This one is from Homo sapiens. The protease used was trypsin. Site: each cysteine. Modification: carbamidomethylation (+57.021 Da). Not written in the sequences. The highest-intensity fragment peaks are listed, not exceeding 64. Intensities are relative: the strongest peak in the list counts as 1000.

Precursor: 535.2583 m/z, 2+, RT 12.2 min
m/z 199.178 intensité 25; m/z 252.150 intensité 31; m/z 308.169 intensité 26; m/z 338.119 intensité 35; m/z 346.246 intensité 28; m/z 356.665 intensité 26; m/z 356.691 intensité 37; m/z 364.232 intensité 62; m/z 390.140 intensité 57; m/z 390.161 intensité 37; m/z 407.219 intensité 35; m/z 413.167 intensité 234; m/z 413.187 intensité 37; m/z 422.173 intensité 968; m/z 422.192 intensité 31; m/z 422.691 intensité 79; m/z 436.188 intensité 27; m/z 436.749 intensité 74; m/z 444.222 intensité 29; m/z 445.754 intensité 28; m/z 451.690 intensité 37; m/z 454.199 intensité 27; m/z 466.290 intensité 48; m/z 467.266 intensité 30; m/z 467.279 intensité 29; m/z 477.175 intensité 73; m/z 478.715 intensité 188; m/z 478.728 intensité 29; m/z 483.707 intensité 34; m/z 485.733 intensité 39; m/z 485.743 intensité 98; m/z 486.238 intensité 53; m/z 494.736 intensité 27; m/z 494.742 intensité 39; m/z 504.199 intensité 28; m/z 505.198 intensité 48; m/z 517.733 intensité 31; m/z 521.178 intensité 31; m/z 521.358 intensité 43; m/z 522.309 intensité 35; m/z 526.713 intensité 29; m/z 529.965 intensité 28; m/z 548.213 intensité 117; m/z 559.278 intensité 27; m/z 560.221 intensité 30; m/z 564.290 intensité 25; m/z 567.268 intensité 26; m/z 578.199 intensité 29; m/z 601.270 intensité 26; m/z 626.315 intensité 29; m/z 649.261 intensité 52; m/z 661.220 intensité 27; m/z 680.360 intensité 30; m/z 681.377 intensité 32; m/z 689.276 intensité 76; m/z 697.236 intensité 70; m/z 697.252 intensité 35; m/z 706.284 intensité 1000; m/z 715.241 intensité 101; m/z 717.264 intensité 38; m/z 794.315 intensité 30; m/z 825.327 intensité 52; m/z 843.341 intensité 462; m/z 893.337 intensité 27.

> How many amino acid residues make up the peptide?
Its length is 9 residues.

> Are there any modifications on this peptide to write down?
Yes, specifically phosphorylation on Y8.

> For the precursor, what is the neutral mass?
1068.502 Da, which is the difference m/z − 1.00728 multiplied by 2.

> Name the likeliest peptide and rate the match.
IIHGTASY[Phospho]K, firm

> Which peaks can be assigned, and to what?
y2 at 390.140 | y3 at 477.175 | y4 at 548.213 | y5 at 649.261 | y6 at 706.284 | y7 at 843.341 | y7^2+ at 422.173 | y8^2+ at 478.715 | b3 at 364.232 | b5 at 522.309 | y7-18 at 825.327 | y7-18^2+ at 413.167 | a2 at 199.178

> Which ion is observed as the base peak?
Ion y6 is the peak at m/z 706.284: the last 6 residues (GTASYK), charge 1+.

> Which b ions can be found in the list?
b3 and b5.